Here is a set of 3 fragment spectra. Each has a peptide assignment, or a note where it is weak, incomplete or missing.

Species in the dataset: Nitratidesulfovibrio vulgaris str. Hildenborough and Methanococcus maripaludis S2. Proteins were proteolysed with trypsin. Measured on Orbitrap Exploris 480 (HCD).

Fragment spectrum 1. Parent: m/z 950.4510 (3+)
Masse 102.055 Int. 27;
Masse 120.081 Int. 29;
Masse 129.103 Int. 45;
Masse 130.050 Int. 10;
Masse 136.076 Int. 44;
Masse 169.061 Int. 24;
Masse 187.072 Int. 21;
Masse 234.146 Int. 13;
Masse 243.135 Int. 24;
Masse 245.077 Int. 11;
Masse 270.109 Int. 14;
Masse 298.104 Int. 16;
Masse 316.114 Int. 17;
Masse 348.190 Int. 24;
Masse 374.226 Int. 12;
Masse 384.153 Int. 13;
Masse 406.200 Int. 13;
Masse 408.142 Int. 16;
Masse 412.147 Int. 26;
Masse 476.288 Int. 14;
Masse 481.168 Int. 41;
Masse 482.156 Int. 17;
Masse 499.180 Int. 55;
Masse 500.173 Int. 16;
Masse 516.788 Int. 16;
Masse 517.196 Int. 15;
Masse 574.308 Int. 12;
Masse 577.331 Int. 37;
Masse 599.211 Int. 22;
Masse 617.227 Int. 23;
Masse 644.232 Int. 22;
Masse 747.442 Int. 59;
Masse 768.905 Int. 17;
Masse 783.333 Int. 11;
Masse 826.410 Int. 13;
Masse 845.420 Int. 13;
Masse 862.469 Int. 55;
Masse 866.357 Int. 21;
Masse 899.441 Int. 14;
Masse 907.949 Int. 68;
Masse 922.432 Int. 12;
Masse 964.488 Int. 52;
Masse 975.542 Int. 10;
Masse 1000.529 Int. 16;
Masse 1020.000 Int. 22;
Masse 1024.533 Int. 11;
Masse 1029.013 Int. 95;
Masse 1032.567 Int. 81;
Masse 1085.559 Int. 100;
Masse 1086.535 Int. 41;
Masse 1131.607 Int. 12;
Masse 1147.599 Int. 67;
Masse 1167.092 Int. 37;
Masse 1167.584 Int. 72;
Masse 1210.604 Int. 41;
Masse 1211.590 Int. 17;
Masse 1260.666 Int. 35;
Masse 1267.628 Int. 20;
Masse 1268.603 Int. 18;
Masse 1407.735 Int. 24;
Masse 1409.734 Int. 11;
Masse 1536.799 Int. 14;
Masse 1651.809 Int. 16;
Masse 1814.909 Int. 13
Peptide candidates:
1) EGENSYLEIYDEFLDGIDGLTKNSK (prob. 0.99)
PTMs: none
Explained intensity: 81%
Protein's organism: Methanococcus maripaludis
Stretches of unproven order: E1-G2, G19-L20, S24-K25
Ions assigned:
ion	m/z
a1	102.055
immonium F	120.081
y1-H2O	129.103
immonium Y	136.076
b2-H2O	169.061
b2	187.072
y2	234.146
int LE	243.135
int DE	245.077
b3-H2O	298.104
b3	316.114
y3	348.190
y7++	374.226
int YLE	406.200
int YDE	408.142
b4-H2O	412.147
y4	476.288
b5-H2O	499.180
b5-NH3	500.173
y10++	516.788
b5	517.196
y11++	574.308
y5	577.331
y7	747.442
y14++	768.905
y15++	826.410
y22+++	845.420
y8	862.469
y16-NH3++	899.441
y16++	907.949
y17++	964.488
y9	975.542
y18-H2O++	1020.000
y18++	1029.013
y10	1032.567
y19++	1085.559
y11	1147.599
y20++	1167.092
y20++ iso1	1167.584
y21++	1210.604
y12	1260.666
y22++	1267.628
y13	1407.735
y14	1536.799
y15	1651.809
y16	1814.909

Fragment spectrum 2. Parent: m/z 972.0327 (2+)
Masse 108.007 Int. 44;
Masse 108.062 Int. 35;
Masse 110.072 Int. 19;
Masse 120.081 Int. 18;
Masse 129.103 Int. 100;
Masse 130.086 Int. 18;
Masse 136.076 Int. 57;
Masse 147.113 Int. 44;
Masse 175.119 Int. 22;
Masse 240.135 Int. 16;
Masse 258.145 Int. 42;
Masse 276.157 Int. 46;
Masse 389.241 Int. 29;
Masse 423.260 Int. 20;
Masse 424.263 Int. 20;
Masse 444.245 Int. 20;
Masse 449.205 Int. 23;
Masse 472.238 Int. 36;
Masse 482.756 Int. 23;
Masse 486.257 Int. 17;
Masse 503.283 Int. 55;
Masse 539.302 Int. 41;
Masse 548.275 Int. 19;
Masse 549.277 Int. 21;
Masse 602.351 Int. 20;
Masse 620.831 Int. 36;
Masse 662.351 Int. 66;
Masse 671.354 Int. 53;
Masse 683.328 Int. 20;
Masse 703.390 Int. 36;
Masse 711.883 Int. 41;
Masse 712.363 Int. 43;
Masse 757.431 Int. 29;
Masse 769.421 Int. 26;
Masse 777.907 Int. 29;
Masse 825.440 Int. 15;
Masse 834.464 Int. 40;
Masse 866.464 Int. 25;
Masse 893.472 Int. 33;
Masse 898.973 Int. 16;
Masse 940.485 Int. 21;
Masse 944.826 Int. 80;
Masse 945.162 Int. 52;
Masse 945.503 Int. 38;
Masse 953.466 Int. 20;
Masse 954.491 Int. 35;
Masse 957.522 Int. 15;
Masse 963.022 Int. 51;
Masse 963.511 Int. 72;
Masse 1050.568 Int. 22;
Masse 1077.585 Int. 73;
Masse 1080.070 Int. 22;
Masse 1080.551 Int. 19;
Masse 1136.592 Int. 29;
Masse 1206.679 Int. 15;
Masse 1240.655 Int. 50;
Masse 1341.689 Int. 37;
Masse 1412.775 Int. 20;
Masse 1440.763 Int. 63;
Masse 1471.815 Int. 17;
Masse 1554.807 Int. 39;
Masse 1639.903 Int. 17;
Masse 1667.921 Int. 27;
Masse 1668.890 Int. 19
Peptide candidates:
1) SPMRPNPIALYTVNIEK (prob. 0.99)
PTMs: none
Explained intensity: 68%
Protein's organism: Methanococcus maripaludis
Stretches of unproven order: S1-R4, P5-N6, P7-I8
Ions assigned:
ion	m/z
y1-H2O	129.103
y1-NH3	130.086
immonium Y	136.076
y1	147.113
y2-H2O	258.145
y2	276.157
y3	389.241
b4	472.238
b9++	482.756
y4-NH3	486.257
y4	503.283
b10++	539.302
y5	602.351
b11++	620.831
b12-H2O++	662.351
b12++	671.354
b6	683.328
y6	703.390
b13-H2O++	711.883
b13-NH3++	712.363
b14++	777.907
b15-H2O++	825.440
b15++	834.464
y7	866.464
b8	893.472
b16++	898.973
p-H2O++	963.022
p-NH3++	963.511
y9	1050.568
b10	1077.585
b11	1240.655
b12	1341.689
a13	1412.775
b13	1440.763
y13	1471.815
b14	1554.807
a15	1639.903
b15	1667.921

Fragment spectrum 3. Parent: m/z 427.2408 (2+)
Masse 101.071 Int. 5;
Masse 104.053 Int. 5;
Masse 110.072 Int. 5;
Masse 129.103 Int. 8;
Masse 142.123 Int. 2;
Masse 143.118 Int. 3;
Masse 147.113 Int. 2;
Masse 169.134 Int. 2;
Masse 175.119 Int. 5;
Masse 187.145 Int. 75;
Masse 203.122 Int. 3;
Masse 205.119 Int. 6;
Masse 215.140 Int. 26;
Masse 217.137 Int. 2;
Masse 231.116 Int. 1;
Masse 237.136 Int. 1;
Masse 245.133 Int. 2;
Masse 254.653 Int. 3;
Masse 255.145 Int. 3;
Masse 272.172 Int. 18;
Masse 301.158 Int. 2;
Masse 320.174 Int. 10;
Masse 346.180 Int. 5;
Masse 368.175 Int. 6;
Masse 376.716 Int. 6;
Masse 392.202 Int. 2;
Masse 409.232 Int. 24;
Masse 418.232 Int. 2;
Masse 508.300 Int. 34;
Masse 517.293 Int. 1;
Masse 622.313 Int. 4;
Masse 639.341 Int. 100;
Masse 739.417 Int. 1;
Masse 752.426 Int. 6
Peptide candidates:
1) TLMVHPR (prob. 0.65)
2) TIMVHPR (prob. 0.30)
These differ only by I and L, which have the same mass.
Ions assigned (first sequence):
ion	m/z
immonium M	104.053
immonium H	110.072
y1	175.119
a2	187.145
int MV-CO	203.122
b2	215.140
int LM-CO	217.137
int MV	231.116
int VH	237.136
int LM	245.133
y4++	254.653
y2-NH3	255.145
y2	272.172
y5++	320.174
b3	346.180
int MVH	368.175
y6++	376.716
y3-NH3	392.202
y3	409.232
p-H2O++	418.232
y4	508.300
y5-NH3	622.313
y5	639.341
y6	752.426